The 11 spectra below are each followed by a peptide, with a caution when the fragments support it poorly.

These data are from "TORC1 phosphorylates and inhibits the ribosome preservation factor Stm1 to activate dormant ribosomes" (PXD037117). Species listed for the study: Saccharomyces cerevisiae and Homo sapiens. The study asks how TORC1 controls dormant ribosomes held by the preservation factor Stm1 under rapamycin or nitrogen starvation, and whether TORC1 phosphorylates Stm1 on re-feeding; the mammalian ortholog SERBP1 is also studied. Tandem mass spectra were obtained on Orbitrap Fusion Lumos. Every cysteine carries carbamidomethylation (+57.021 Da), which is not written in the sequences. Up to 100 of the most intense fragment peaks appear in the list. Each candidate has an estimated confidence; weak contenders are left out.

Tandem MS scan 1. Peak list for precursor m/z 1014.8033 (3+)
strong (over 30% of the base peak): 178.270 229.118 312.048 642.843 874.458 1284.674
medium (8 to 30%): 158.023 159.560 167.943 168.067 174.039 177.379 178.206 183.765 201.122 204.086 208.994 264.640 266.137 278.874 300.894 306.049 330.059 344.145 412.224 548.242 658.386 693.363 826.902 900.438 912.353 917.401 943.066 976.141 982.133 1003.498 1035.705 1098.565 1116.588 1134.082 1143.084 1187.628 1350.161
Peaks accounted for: none
ID: no peptide assigned

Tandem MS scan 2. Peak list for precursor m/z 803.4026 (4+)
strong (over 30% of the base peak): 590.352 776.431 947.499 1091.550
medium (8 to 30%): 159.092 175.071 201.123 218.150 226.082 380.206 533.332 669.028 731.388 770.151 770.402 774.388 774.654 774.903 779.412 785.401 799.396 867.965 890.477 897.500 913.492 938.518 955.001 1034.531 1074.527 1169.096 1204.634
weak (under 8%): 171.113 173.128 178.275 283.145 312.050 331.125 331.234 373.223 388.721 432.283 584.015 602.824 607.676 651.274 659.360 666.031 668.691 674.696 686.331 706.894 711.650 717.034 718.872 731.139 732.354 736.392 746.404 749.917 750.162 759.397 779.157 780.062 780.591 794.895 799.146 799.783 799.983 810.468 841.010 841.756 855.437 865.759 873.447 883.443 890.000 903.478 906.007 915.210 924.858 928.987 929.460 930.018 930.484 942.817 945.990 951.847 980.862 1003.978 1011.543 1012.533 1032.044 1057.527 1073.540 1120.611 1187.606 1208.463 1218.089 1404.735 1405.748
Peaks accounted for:
ion	m/z
y2+ +AK	218.15
y3+ +I	331.23
y4+ +T	432.28
y5+ +T	533.33
y6+ +G	590.35
y7+ +W	776.43
y7++	388.72
y8+ +N	890.48
y9+ +G	947.50
y10+ +S	1034.53
y11+ +G	1091.55
y12+ +I	1204.63
y12++	602.82
y14+ +TV	1404.74
y17++ +FKV	890.00
y18++ +P	938.52
b2+ +SS	175.07
b18++	1003.98
b22+++	774.39
b23++ +N	1218.09
y2-NH3+	201.12
y7-NH3+	759.40
y7-NH3++	380.21
y8-NH3+	873.45
y9-NH3+	930.48
y11-H2O+	1073.54
y11-NH3+	1074.53
y12-NH3+	1187.61
y18-NH3++	930.02
b4-H3PO4+	331.13
b18-H3PO4++	955.00
b19-H3PO4++	1011.54
b23-H3PO4++	1169.10
precursor-NH3++++	799.15
internal IG	171.11
internal KPF	373.22
W immonium	159.09
precursor-NH3++++ iso1	799.40
y14+ iso1	1405.75
ID: SSSS(ph)VS(ph)LKAAEKPFKVTVIGSGNWGTTIAK
How sure: weak
Other contenders: SSS(ph)SVS(ph)LKAAEKPFKVTVIGSGNWGTTIAK [weak]; SSS(ph)S(ph)VSLKAAEKPFKVTVIGSGNWGTTIAK [very weak]

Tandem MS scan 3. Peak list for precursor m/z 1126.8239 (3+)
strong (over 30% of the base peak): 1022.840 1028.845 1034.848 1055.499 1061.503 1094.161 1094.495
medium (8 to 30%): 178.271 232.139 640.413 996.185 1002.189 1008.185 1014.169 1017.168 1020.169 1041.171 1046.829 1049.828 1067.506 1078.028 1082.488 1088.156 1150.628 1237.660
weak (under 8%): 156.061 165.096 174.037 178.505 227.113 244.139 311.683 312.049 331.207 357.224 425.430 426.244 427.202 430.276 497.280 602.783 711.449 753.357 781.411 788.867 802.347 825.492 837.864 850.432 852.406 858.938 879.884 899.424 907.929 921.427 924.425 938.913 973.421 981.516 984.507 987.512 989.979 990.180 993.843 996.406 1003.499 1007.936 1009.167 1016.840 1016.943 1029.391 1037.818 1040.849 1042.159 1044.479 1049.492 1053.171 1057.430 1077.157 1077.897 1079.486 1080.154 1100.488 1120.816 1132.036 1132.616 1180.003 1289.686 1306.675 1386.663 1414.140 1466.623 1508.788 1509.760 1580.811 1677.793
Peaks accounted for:
ion	m/z
y2+ +GR	232.14
y3+ +V	331.21
y4+ +V	430.28
y6+ +PI	640.41
y7+ +A	711.45
y8+ +N	825.49
y11+ +PNN	1150.63
y12+ +S	1237.66
y14++ +TS(ph)	753.36
y16+ +AT	1677.79
y17++ +H	907.93
b2+ +SR	244.14
b3+ +I	357.22
b7+	852.41
y13-H3PO4+	1306.68
y15-H3PO4+	1508.79
y17-H3PO4++	858.94
b2-NH3+	227.11
b4-H3PO4+	426.24
b5-H3PO4+	497.28
b8-H3PO4+	921.43
b12-H3PO4+	1466.62
b13-H3PO4++	802.35
b14-H3PO4++	837.86
b16-H3PO4++	938.91
precursor-H3PO4+++	1094.16
precursor-H2O+++	1120.82
precursor-H3PO4+++ iso1	1094.50
ID: SRIS(ph)ATRS(ph)HQS(ph)LHATTS(ph)SPNNNAPIVVGR
How sure: weak
Other contenders: SRIS(ph)AT(ph)RSHQS(ph)LHATTS(ph)SPNNNAPIVVGR [very weak]; SRIS(ph)ATRS(ph)HQS(ph)LHATTSS(ph)PNNNAPIVVGR [very weak]; SRISAT(ph)RS(ph)HQS(ph)LHATTS(ph)SPNNNAPIVVGR [very weak]

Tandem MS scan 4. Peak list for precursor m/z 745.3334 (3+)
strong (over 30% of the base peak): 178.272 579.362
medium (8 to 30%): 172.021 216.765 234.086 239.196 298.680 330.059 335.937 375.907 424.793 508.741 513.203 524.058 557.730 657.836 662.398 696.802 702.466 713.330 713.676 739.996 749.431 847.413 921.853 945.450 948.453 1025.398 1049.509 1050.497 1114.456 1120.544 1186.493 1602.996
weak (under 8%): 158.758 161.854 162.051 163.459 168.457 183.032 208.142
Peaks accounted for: none
ID: no confident match

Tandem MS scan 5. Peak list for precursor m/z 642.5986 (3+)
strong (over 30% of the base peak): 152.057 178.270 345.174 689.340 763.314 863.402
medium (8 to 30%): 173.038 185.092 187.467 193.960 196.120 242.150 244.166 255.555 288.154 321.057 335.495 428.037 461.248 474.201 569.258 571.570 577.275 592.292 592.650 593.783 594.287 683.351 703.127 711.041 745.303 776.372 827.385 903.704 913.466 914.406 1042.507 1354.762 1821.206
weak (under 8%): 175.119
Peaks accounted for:
ion	m/z
y1+ +R	175.12
y4+ +SAQ	461.25
y5+ +M	592.29
y6+ +P	689.34
y6++	345.17
y7+ +S	776.37
y8+ +S	863.40
b15-H3PO4++	763.31
ID: RLSTSS(ph)S(ph)PSSSPMSAQR
How sure: very weak
Other contenders: RLS(ph)TSSS(ph)PSSSPMSAQR [very weak]; RLSTSSS(ph)PS(ph)SSPMSAQR [very weak]; RLSTS(ph)SS(ph)PSSSPMSAQR [very weak]

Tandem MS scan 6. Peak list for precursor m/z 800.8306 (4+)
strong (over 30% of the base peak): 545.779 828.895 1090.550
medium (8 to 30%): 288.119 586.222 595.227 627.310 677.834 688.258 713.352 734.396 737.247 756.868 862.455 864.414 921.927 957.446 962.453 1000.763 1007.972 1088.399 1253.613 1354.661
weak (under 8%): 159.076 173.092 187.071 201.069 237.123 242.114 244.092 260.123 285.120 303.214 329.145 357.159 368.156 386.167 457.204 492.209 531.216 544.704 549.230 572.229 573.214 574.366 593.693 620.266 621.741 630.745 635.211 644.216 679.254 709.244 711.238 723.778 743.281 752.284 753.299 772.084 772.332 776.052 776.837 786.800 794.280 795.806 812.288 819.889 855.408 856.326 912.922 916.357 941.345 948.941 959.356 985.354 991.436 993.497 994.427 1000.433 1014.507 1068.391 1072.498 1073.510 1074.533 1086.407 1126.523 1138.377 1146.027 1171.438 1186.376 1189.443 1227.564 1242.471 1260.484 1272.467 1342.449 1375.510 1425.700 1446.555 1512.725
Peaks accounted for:
ion	m/z
y2+ +RK	303.21
y5+ +SAL	574.37
y6+ +C	734.40
y7+ +Q	862.46
y8+ +M	993.50
y9+ +P	1090.55
y9++	545.78
y10+ +Y	1253.61
y10++	627.31
y11+ +T	1354.66
y11++	677.83
y12+ +A	1425.70
y12++	713.35
y13+ +S	1512.73
y13++	756.87
y15++ +GS	828.90
y16++ +A	864.41
y17++ +D	921.93
y18++ +A	957.45
y19++ +T	1007.97
y20++ +E	1072.50
y21++ +F	1146.03
b9+	1186.38
b9++	593.69
b10++ +T	644.22
b12++ +AD	737.25
y15-H2O++	819.89
y16-H2O++	855.41
y17-H2O++	912.92
y18-NH3++	948.94
b2-H3PO4+	201.07
b6-H3PO4+	711.24
b7-H3PO4+	812.29
b8-H3PO4+	959.36
b9-H3PO4+	1088.40
b9-H3PO4++	544.70
b10-H3PO4+	1189.44
b10-H3PO4++	595.23
b10-H2O++	635.21
b11-H3PO4+	1260.48
b11-H3PO4++	630.75
b12-H3PO4+	1375.51
b12-H3PO4++	688.26
b13-H3PO4+	1446.56
b13-H3PO4++	723.78
b14-H3PO4++	752.28
b15-H3PO4++	795.81
internal SA	159.08
internal TA	173.09
internal AD	187.07
internal SAT-H2O	242.11
internal DAG	244.09
internal SAT	260.12
internal TAD	288.12
internal PMQ	357.16
internal EHT	368.16
ID: MS(ph)DEEHTFETADAGSSATYPMQCSALRK
How sure: strong
Other contenders: MSDEEHT(ph)FETADAGSSATYPMQCSALRK [very weak]
Elemental formula: C128H199N36O52PS3

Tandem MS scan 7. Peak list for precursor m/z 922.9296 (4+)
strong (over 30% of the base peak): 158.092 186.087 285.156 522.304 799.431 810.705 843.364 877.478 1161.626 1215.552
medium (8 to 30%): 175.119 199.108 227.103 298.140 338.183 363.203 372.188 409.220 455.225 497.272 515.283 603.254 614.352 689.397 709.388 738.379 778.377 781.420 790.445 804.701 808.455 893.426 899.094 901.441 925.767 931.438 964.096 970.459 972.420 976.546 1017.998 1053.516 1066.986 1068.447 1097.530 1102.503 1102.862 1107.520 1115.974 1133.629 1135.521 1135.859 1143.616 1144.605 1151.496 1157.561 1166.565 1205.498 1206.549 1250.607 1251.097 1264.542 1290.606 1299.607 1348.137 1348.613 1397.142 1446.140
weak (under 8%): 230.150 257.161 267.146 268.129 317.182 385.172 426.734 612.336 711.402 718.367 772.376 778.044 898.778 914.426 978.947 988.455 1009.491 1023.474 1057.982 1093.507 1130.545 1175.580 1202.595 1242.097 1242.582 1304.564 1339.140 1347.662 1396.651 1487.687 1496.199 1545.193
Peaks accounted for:
ion	m/z
y1+ +R	175.12
y2+ +Y	338.18
y3+ +A	409.22
y4+ +L	522.30
y6+ +TD	738.38
y7+ +Y	901.44
y8+ +S(ph)	1068.45
y9+ +H	1205.50
y9++	603.25
y10+ +V	1304.56
y16++	972.42
y19++ +SAE	1115.97
y20++ +A	1151.50
y22++ +PE	1264.54
y22+++	843.36
y26+++	964.10
y31+++	1135.52
b2+ +NA	186.09
b3+ +V	285.16
b4+ +S	372.19
b8+	799.43
b10++ +PP	497.27
b12+ +PA	1161.63
y8-H3PO4+	970.46
y9-H3PO4+	1107.52
y18-H3PO4++	1023.47
y19-H3PO4++	1066.99
y20-H3PO4++	1102.50
y22-H3PO4++	1215.55
y24-H3PO4++	1299.61
y26-H3PO4++	1396.65
b3-H2O+	267.15
b3-NH3+	268.13
b5-H2O+	455.23
b8-H2O+	781.42
b12-H2O+	1143.62
b12-NH3+	1144.61
a2+	158.09
a3+	257.16
a12+	1133.63
internal PT	199.11
internal PE	227.10
internal TK	230.15
internal APE	298.14
internal STK	317.18
internal PPPA	363.20
internal PEAS	385.17
y31+++ iso1	1135.86
y26-H3PO4++ iso1	1397.14
ID: NAVSTKPTPPPAPEASAESGLS(ph)SKVHS(ph)YTDLAYR
How sure: weak
Other contenders: NAVSTKPTPPPAPEASAESGLSS(ph)KVHS(ph)YTDLAYR [very weak]; NAVSTKPTPPPAPEASAES(ph)GLSSKVHS(ph)YTDLAYR [very weak]

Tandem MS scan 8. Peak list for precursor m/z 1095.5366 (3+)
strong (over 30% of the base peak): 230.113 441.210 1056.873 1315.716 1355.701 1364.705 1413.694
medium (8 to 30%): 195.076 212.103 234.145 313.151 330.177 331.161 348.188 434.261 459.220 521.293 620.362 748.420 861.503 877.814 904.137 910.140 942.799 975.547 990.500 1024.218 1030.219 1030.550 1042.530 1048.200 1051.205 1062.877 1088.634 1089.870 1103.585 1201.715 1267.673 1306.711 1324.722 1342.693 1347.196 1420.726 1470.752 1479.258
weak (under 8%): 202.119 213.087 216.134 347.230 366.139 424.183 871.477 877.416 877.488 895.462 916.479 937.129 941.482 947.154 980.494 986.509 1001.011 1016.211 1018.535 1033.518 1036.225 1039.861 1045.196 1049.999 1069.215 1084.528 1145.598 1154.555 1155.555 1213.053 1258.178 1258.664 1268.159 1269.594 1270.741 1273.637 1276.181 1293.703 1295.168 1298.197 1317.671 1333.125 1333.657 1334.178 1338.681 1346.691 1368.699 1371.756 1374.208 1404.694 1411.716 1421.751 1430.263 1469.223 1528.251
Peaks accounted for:
ion	m/z
y2+ +SK	234.15
y3+ +L	347.23
y4+ +S	434.26
y5+ +S	521.29
y6+ +V	620.36
y7+ +Q	748.42
y8+ +L	861.50
y9+ +N	975.55
y10+ +L	1088.63
y11+ +L	1201.72
y25++	1413.69
y27++ +TQ	1528.25
b2+ +TQ	230.11
b3+ +T	331.16
b4+ +Q	459.22
b8+	877.42
b9+ +L	990.50
b10+ +L	1103.59
b23++	1333.13
y2-H2O+	216.13
y12-H3PO4+	1270.74
y19-H3PO4++	1042.53
y25-H3PO4++	1364.71
y25-H2O++	1404.69
y26-NH3++	1469.22
y27-H3PO4++	1479.26
b2-H2O+	212.10
b2-NH3+	213.09
b3-H2O+	313.15
b4-H2O+	441.21
b19-H3PO4++	1050.00
b24-H3PO4++	1333.66
a2+	202.12
precursor-H3PO4+++	1062.88
precursor-NH3+++	1089.87
b24-H3PO4++ iso1	1334.18
ID: TQTQPPSHLLS(ph)TSRSNTS(ph)LLNLQVSSLSK
How sure: very weak
Other contenders: TQTQPPSHLLSTSRS(ph)NTS(ph)LLNLQVSSLSK [very weak]; TQTQPPSHLLSTS(ph)RSNTS(ph)LLNLQVSSLSK [very weak]; TQTQPPSHLLST(ph)SRSNTS(ph)LLNLQVSSLSK [very weak]

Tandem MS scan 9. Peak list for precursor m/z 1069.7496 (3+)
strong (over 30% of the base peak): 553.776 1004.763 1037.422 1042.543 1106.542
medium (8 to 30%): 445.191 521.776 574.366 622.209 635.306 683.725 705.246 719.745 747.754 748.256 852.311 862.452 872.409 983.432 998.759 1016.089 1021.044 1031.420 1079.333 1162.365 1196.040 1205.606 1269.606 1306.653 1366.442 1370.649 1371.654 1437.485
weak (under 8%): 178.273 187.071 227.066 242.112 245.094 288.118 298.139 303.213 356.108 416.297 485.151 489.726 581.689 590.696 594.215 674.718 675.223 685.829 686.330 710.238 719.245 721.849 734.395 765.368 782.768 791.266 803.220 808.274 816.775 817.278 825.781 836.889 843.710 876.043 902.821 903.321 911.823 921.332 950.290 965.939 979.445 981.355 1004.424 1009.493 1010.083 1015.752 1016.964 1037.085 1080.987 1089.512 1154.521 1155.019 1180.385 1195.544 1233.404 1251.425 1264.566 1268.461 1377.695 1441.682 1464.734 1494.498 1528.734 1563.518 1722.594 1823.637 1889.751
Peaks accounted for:
ion	m/z
y2+ +RK	303.21
y3+ +L	416.30
y5+ +SA	574.37
y6+ +C	734.40
y7+ +Q	862.45
y8+ +M(ox)	1009.49
y9+ +P	1106.54
y9++	553.78
y10+ +Y	1269.61
y10++	635.31
y11+ +T	1370.65
y11++	685.83
y12+ +A	1441.68
y13+ +S	1528.73
y15++ +GS	836.89
y16++ +A	872.41
y9-CH4SO+	1042.54
y9-NH3+	1089.51
y9-CH4SO++	521.78
y10-CH4SO+	1205.61
y11-CH4SO+	1306.65
y12-CH4SO+	1377.70
y13-CH4SO+	1464.73
y22-H3PO4++	1195.54
b2-H3PO4+	227.07
b3-H3PO4+	356.11
b4-H3PO4+	485.15
b5-H3PO4+	622.21
b6-H3PO4+	803.22
b7-H3PO4+	950.29
b8-H3PO4+	1079.33
b9-H3PO4+	1180.39
b9-H3PO4++	590.70
b10-H3PO4+	1251.43
b11-H3PO4+	1366.44
b11-H3PO4++	683.73
b12-H3PO4+	1437.49
b12-H3PO4++	719.25
b13-H3PO4+	1494.50
b13-H3PO4++	747.75
b14-H3PO4++	791.27
b22-H3PO4++	1268.46
precursor-H3PO4+++	1037.09
internal AD	187.07
internal PM(ox)	245.09
internal TAD	288.12
y11++ iso1	686.33
b13-H3PO4++ iso1	748.26
y22-H3PO4++ iso1	1196.04
y11+ iso1	1371.65
ID: (ac)-S(ph)DEEHT(ph)FETADAGSSATYPM(ox)QCSALRK
How sure: very strong
Elemental formula: C125H193N35O56P2S2

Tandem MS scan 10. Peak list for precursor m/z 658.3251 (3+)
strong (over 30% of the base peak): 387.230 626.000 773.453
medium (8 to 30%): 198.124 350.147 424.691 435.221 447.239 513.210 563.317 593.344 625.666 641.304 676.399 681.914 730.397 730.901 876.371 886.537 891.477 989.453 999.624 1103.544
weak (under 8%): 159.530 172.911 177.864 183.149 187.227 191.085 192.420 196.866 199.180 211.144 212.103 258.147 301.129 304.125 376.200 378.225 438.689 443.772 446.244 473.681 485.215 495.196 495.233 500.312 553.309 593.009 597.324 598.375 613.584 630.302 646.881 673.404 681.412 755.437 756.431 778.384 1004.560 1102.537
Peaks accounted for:
ion	m/z
y4+	435.22
y5+ +K	563.32
y6+ +L	676.40
y7+ +P	773.45
y7++	387.23
y8+ +L	886.54
y8++	443.77
y9+ +L	999.62
y9++	500.31
y11++ +PV	598.38
y13++ +PS(ph)	730.40
y7-H2O+	755.44
y7-NH3+	756.43
y7-H2O++	378.23
y13-H3PO4++	681.41
b8-H3PO4+	876.37
b8-H3PO4++	438.69
b9-H3PO4+	989.45
b9-H3PO4++	495.23
b10-H3PO4+	1102.54
precursor-H3PO4+++	625.67
internal LP-CO	183.15
internal LP	211.14
precursor-H3PO4+++ iso1	626.00
y13-H3PO4++ iso1	681.91
y13++ iso1	730.90
b10-H3PO4+ iso1	1103.54
ID: S(ph)MSKPS(ph)PVLLPLKSNSK
How sure: moderate
Other contenders: SMS(ph)KPS(ph)PVLLPLKSNSK [very weak]

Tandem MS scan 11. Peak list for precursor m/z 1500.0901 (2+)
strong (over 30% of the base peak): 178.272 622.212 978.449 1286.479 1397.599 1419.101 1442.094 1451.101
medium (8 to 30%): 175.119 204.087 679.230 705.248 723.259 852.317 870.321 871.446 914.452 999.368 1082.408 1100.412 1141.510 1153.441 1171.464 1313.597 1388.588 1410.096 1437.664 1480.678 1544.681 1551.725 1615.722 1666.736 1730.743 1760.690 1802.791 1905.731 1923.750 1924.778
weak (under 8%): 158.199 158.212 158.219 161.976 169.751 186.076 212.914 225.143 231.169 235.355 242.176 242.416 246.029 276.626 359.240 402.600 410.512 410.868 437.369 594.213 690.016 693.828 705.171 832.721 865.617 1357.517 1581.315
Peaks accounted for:
ion	m/z
y1+ +R	175.12
y3+ +AL	359.24
y8+	978.45
y9+ +Y	1141.51
y11+ +AT	1313.60
y14+ +GSS	1544.68
y15+ +A	1615.72
y16+ +D	1730.74
y8-CH4SO+	914.45
y14-CH4SO+	1480.68
y15-CH4SO+	1551.73
y16-CH4SO+	1666.74
b5-H3PO4+	622.21
b6-H3PO4+	723.26
b7-H3PO4+	870.32
b8-H3PO4+	999.37
b9-H3PO4+	1100.41
b11-H3PO4+	1286.48
b12-H3PO4+	1357.52
b17-H3PO4+	1760.69
b18-H3PO4+	1923.75
precursor-H3PO4++	1451.10
b18-H3PO4+ iso1	1924.78
ID: (ac)-S(ph)DEEHTFETADAGSSATYPM(ox)QCSALR
How sure: strong
Elemental formula: C119H180N33O52PS2